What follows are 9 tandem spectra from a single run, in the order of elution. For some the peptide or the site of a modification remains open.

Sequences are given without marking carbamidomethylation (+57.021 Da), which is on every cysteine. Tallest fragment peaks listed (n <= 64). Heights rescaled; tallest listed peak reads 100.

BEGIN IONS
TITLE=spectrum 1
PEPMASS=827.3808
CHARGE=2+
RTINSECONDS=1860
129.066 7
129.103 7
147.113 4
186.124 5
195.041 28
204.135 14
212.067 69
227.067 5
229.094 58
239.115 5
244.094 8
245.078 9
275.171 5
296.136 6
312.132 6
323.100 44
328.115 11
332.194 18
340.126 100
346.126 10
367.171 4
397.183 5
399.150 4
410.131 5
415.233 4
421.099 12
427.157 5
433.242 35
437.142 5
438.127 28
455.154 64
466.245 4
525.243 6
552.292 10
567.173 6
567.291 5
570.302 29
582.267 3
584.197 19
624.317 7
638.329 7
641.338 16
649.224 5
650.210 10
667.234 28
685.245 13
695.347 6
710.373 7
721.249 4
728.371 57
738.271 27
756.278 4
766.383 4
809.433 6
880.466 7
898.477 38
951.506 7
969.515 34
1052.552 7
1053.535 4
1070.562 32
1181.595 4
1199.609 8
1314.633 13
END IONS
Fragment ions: 147.113: y1 | 204.135: y2 | 275.171: y3 | 332.194: y4 | 433.242: y5 | 570.302: y6 | 641.338: y7 | 728.371: y8 | 898.477: y10 | 969.515: y11 | 1070.562: y12 | 1199.609: y13 | 1314.633: y14 | 212.067: b2 | 340.126: b3 | 455.154: b4 | 584.197: b5 | 685.245: b6 | 756.278: b7 | 129.103: y1-H2O | 186.124: y2-H2O | 415.233: y5-H2O | 552.292: y6-H2O | 624.317: y7-NH3 | 809.433: y9-H2O | 880.466: y10-H2O | 951.506: y11-H2O | 1052.552: y12-H2O | 1053.535: y12-NH3 | 1181.595: y13-H2O | 195.041: b2-NH3 | 323.100: b3-NH3 | 437.142: b4-H2O | 438.127: b4-NH3 | 567.173: b5-NH3 | 667.234: b6-H2O | 738.271: b7-H2O | 312.132: a3 | 427.157: a4 | 129.066: internal-GA | 227.067: internal-DE-H2O | 239.115: internal-HT | 244.094: internal-QD | 245.078: internal-DE | 296.136: internal-SAH | 328.115: internal-DET-H2O | 346.126: internal-DET | 367.171: internal-AHTG | 397.183: internal-SAHT
Candidate: N[-17.0265]NQDETAAVSAHTGAGK
Confidence: unlikely
Runners-up: NN[-17.0265]QDETAAVSAHTGAGK - unlikely; NNQ[-17.0265]DETAAVSAHTGAGK - unlikely
These differ only in where the modification sits.

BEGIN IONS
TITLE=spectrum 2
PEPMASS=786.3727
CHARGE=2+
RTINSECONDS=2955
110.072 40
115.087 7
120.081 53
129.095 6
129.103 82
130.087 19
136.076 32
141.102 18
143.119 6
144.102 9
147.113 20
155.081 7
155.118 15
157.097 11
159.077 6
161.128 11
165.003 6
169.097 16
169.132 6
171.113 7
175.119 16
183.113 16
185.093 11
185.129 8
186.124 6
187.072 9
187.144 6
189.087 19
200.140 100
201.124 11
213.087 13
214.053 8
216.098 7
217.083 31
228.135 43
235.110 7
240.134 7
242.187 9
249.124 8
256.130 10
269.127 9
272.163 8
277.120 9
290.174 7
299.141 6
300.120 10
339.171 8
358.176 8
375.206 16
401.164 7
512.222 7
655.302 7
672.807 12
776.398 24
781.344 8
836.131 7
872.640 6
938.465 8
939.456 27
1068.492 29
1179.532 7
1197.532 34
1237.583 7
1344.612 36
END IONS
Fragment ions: 147.113: y1 | 290.174: y2 | 776.398: y7 | 939.456: y8 | 1068.492: y9 | 1197.532: y10 | 1344.612: y11 | 672.807: y11++ | 228.135: b2 | 375.206: b3 | 129.103: y1-H2O | 130.087: y1-NH3 | 272.163: y2-H2O | 1179.532: y10-H2O | 358.176: b3-NH3 | 200.140: a2 | 189.087: internal-SE-CO | 217.083: internal-SE | 249.124: internal-FE-CO | 277.120: internal-FE | 120.081: imm(F) | 136.076: imm(Y)
Candidate: NLFEEYGGRSEE[+14.0157]K
Confidence: probable
Modifications: methylation on E12; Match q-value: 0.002; Species: Kuenenia stuttgartiensis

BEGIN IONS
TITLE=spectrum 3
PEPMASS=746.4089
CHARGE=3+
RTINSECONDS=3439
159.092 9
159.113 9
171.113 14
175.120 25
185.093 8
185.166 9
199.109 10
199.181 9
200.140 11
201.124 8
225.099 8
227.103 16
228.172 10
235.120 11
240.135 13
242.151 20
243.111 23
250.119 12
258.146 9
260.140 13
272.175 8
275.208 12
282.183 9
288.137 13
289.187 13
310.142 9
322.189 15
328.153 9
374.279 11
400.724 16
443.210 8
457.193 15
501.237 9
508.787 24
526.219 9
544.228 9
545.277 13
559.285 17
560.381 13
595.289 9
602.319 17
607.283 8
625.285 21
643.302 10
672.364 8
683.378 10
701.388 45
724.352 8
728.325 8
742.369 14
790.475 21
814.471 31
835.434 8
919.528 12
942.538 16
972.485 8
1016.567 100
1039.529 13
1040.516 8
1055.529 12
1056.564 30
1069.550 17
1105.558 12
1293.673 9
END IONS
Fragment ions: 275.208: y2 | 374.279: y3 | 560.381: y5 | 790.475: y7 | 919.528: y8 | 1016.567: y9 | 508.787: y9++ | 1293.673: y11 | 159.092: b3++ | 602.319: b6 | 701.388: b7 | 814.471: b8 | 942.538: b9 | 1056.564: b10 | 683.378: b7-H2O | 972.485: b18-NH3++ | 289.187: a3 | 171.113: internal-IG | 199.109: internal-PE-CO | 201.124: internal-SI | 227.103: internal-PE | 228.172: internal-VK | 240.135: internal-SIG-H2O | 242.151: internal-IQ | 243.111: internal-QN | 258.146: internal-SIG | 310.142: internal-PET-H2O | 328.153: internal-PET | 457.193: internal-PETE | 544.228: internal-PETES | 643.302: internal-PETESV
Candidate: KTSIGDVIQNYPETESVVKK as its M+2 isotope
Confidence: confident
Modifications: none; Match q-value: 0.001

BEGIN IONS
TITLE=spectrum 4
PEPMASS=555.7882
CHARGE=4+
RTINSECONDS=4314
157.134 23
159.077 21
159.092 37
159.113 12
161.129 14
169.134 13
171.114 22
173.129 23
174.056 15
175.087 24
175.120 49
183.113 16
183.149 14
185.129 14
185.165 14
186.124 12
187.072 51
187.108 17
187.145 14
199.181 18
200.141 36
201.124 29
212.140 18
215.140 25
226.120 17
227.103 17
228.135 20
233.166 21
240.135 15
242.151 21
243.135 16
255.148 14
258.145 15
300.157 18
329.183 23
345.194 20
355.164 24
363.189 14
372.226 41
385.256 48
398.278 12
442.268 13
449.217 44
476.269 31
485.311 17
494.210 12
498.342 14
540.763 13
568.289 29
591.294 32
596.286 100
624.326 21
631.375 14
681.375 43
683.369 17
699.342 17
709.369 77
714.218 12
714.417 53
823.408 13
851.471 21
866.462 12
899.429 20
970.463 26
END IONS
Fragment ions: 363.189: y3 | 476.269: y4 | 591.294: y5 | 899.429: y8 | 970.463: y9 | 699.342: y13++ | 449.217: b3 | 596.286: b4 | 709.369: b5 | 258.145: y2-H2O | 540.763: y10-H2O++ | 568.289: a4 | 681.375: a5 | 300.157: internal-IGE
Candidate: RYEFIIGELQAGHNDISEK as its M+1 isotope
Confidence: confident
Modifications: none; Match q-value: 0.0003; Species: Kuenenia stuttgartiensis

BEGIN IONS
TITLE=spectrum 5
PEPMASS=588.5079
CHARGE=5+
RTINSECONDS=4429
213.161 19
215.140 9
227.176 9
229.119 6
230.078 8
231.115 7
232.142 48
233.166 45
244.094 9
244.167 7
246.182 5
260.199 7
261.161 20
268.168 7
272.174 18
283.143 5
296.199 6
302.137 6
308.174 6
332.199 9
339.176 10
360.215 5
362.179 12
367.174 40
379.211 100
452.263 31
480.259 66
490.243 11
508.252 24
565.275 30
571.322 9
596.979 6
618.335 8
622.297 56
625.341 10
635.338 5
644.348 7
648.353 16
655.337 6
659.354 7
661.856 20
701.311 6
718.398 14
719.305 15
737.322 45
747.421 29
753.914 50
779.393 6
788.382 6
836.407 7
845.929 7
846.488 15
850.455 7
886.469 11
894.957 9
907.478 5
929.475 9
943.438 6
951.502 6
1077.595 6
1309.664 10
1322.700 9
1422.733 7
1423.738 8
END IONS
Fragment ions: 232.142: y2 | 379.211: y3 | 508.252: y4 | 565.275: y5 | 283.143: y5++ | 622.297: y6 | 737.322: y7 | 367.174: b4 | 480.259: b5 | 648.353: b7 | 747.421: b8 | 846.488: b9 | 894.957: b17++ | 596.979: b17+++ | 951.502: b18++ | 490.243: y4-H2O | 779.393: b15-H2O++ | 339.176: a4 | 452.263: a5 | 213.161: internal-VL | 227.176: internal-LL | 230.078: internal-DN | 244.094: internal-GGE | 268.168: internal-PAV | 302.137: internal-SVD | 308.174: internal-GHI
Candidate: ATGHIPAVVYGHKEDNVLLSVDGGEFGR as its M+1 isotope
Confidence: probable
Modifications: none; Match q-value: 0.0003; Species: Kuenenia stuttgartiensis

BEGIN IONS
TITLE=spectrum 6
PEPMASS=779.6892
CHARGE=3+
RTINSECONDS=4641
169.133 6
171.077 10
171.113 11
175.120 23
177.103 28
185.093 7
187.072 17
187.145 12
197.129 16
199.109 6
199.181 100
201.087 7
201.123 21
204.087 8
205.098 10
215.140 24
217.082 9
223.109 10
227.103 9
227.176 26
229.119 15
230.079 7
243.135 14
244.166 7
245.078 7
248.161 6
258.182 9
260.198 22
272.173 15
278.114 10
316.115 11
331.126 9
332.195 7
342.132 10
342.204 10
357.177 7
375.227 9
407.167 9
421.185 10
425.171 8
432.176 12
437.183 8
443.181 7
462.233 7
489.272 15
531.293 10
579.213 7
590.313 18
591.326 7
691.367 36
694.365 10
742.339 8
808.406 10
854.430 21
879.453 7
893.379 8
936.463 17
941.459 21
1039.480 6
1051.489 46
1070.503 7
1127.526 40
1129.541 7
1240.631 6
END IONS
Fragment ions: 260.198: y2 | 375.227: y3 | 489.272: y4 | 590.313: y5 | 691.367: y6 | 854.430: y7 | 941.459: y8 | 1070.503: y9 | 1127.526: y10 | 205.098: b2 | 462.233: y8-H2O++ | 579.213: b5-NH3 | 177.103: a2 | 331.126: internal-TND | 342.132: internal-PED | 432.176: internal-TTND | 443.181: internal-PEDT
Candidate: GFYNNGPEDTIGESYTTNDLK as its M+2 isotope
Confidence: probable
Runners-up: GFYNN[+0.9840]GPEDTIGESYTTNDLK as its M+1 isotope - unlikely
Either deamidation, or the instrument picked a heavier isotope.
Modifications: none; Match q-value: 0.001; Species: Kuenenia stuttgartiensis

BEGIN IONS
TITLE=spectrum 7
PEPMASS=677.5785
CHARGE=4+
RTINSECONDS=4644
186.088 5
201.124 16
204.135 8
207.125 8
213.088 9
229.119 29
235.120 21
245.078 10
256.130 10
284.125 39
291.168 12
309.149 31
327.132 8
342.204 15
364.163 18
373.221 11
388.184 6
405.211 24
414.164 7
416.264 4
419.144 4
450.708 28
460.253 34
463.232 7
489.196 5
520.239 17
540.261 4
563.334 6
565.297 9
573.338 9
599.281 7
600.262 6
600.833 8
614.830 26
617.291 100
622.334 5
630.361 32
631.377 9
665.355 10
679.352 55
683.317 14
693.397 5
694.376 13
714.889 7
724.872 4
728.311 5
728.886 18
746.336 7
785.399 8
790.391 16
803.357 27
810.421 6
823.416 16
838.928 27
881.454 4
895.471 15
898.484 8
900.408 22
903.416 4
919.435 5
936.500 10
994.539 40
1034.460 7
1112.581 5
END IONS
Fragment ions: 204.135: y2 | 291.168: y3 | 405.211: y4 | 520.239: y5 | 617.291: y6 | 309.149: y6++ | 746.336: y7 | 803.357: y8 | 900.408: y9 | 450.708: y9++ | 229.119: b2 | 342.204: b3 | 693.397: b6 | 895.471: b7 | 994.539: b8 | 614.830: b10++ | 679.352: b11++ | 728.886: b12++ | 810.421: b13++ | 838.928: b14++ | 388.184: y4-NH3 | 599.281: y6-H2O | 600.262: y6-NH3 | 201.124: a2 | 207.125: internal-PH-CO | 213.088: internal-PD | 235.120: internal-PH | 284.125: internal-PGE | 327.132: internal-PDN | 364.163: internal-PHE | 414.164: internal-PDNS | 463.232: internal-VPHE | 540.261: internal-THW[+15.9949]V | 683.317: internal-PHEVYG
Candidate: VEIITHW[+15.9949]VPHEVYGMPGEPDNSGK
Confidence: confident
Modifications: oxidation on W7

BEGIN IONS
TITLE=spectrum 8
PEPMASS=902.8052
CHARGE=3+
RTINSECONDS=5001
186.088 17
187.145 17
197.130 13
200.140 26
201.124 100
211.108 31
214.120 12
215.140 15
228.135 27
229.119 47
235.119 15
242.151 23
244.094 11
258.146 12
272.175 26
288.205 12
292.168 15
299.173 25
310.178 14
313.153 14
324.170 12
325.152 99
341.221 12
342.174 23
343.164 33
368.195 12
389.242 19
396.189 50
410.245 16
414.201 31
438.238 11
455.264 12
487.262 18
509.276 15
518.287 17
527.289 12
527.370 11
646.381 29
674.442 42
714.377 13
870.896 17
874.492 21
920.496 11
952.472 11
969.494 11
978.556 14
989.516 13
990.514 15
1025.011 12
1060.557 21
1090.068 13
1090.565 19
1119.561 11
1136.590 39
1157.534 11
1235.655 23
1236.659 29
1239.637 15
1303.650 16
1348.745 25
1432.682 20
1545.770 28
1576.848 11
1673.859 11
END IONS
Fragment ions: 389.242: y3 | 518.287: y4 | 646.381: y5 | 874.492: y7 | 989.516: y8 | 1060.557: y9 | 1303.650: y11 | 1432.682: y12 | 1545.770: y13 | 1673.859: y14 | 969.494: y16++ | 1090.068: y18++ | 229.119: b2 | 343.164: b3 | 414.201: b4 | 527.289: b5 | 258.146: y2-H2O | 1025.011: y17-NH3++ | 211.108: b2-H2O | 325.152: b3-H2O | 396.189: b4-H2O | 509.276: b5-H2O | 201.124: a2 | 186.088: internal-NA | 214.120: internal-VN | 242.151: internal-LQ | 244.094: internal-EN | 292.168: internal-YK | 299.173: internal-NAL | 990.514: y8 13C | 1090.565: y18++ 13C
Candidate: EVNALLQTYKIENEADLDKELEK as its M+1 isotope
Confidence: probable
Modifications: none; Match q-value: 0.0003; Species: Kuenenia stuttgartiensis

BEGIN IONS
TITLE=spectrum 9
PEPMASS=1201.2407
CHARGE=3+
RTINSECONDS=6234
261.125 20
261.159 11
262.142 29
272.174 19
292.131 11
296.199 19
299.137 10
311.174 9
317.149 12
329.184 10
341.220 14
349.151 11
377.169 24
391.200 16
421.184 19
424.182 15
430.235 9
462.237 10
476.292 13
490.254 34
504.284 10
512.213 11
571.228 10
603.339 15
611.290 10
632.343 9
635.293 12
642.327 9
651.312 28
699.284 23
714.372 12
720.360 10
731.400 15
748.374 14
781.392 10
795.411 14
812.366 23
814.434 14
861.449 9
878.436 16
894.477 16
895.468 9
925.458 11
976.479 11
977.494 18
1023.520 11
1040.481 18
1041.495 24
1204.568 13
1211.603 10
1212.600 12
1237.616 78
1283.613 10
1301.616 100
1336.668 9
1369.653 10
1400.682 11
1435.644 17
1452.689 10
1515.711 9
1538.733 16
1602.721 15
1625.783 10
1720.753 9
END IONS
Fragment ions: 262.142: y2 | 377.169: y3 | 490.254: y4 | 603.339: y5 | 731.400: y6 | 878.436: y7 | 1041.495: y8 | 1204.568: y9 | 1301.616: y10 | 651.312: y10++ | 1400.682: y11 | 1515.711: y12 | 341.220: b4 | 504.284: b5 | 632.343: b6 | 795.411: b7 | 894.477: b8 | 1023.520: b9 | 714.372: y6-NH3 | 814.434: y7-CH4SO | 977.494: y8-CH4SO | 1237.616: y10-CH4SO | 1283.613: y10-H2O | 476.292: a5 | 261.125: internal-PY | 292.131: internal-YQ | 299.137: internal-TSQ-H2O | 311.174: internal-SQL-H2O | 317.149: internal-TSQ | 329.184: internal-SQL | 349.151: internal-GYQ | 391.200: internal-QYV | 430.235: internal-TSQL | 462.237: internal-IGYQ | 512.213: internal-GYQY | 571.228: internal-PYYM[+15.9949] | 699.284: internal-PYYM[+15.9949]Q | 812.366: internal-PYYM[+15.9949]QI
Candidate: GIIGYQYVESDGSTVTSQLSDVPYYM[+15.9949]QILDDK as its M+1 isotope
Confidence: probable
Runners-up: GIIGYQYVESDGSTVTSQ[+0.9840]LSDVPYYM[+15.9949]QILDDK - unlikely
Either deamidation, or the instrument picked a heavier isotope.
Modifications: oxidation on M26; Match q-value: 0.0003; Species: Kuenenia stuttgartiensis

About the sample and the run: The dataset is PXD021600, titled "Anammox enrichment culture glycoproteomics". Species listed for the study: Candidatus Kuenenia stuttgartensis and Candidatus Brocadia sapporoensis. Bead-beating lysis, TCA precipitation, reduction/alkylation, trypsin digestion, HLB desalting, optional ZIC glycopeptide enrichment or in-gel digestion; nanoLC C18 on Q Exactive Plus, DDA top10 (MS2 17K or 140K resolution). The sample: material: enrichment culture biomass. Proteins were proteolysed with trypsin. How were the ions fragmented? By HCD.